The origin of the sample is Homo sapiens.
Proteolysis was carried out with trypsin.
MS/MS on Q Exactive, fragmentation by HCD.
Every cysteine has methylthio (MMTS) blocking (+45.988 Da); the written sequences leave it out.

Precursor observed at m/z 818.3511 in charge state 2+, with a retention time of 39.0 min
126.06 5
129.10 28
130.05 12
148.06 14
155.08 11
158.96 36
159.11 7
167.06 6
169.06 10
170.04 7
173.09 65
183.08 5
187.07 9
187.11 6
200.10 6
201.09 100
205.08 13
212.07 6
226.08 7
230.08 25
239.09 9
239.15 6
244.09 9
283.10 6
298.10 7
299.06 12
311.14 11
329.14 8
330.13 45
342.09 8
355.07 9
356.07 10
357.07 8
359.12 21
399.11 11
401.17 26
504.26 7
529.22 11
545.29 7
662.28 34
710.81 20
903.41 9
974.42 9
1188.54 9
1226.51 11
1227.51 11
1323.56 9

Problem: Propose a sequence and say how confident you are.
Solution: AEEAQKTESVDNEGE, 0.99

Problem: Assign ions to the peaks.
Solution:
y1	148.06
y2	205.08
b2	201.09
b3	330.13
b4	401.17
b5	529.22
b11	1188.54
y1-H2O	130.05
y2-H2O	187.07
b2-H2O	183.08
a2	173.09
int. SV-CO	159.11
int. SV	187.11
int. AQ	200.10
int. DN	230.08
int. NE	244.09
int. EAQ-H2O	311.14
int. EAQ	329.14
int. DNE	359.12

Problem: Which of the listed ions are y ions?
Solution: y1 and y2.